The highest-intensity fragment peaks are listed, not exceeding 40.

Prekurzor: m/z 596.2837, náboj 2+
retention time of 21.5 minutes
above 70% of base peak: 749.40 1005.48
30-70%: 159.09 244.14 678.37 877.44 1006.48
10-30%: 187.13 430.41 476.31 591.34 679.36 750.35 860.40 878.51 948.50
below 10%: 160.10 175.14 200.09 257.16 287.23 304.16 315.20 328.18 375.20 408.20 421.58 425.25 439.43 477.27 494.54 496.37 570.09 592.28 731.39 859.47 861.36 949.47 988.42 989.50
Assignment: SVGAQASDTAER (99%)
Calculated monoisotopic mass: 1190.5527 Da; Precursor error: +0.1 ppm; Explained intensity: 93%; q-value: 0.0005; Observed mass: 1190.553 Da; Residues whose order the peaks leave open: S1-V2
Matched peaks: {"a2": 159.09, "y1": 175.14, "b2": 187.13, "b3": 244.14, "a4": 287.23, "y2": 304.16, "b4": 315.20, "y3": 375.20, "b5-18": 425.25, "y8-18(2+)": 430.41, "y8(2+)": 439.43, "y4": 476.31, "y4 isotope": 477.27, "b6-18": 496.37, "y5": 591.34, "y5 isotope": 592.28, "y6": 678.37, "y6 isotope": 679.36, "y7-18": 731.39, "y7": 749.40, "y7 isotope": 750.35, "y8-18": 859.47, "y8-17 or a10": 860.40, "y8": 877.44, "y8 isotope": 878.51, "y9": 948.50, "y9 isotope": 949.47, "y10-17": 988.42, "y10": 1005.48, "y10 isotope": 1006.48}

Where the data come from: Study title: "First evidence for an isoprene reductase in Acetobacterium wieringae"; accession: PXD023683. The sample: organism: enrichment culture (Acetobacterium wieringae and Comamonas sp.); material: cells; medium: H2/bicarbonate minimal medium; treatment: isoprene; time: 10 days. Proteins were subjected to digestion with trypsin. The measurements used Orbitrap Fusion Lumos as the mass spectrometer and HCD for fragmentation. Fragment masses are of low resolution, good to about 0.5 m/z.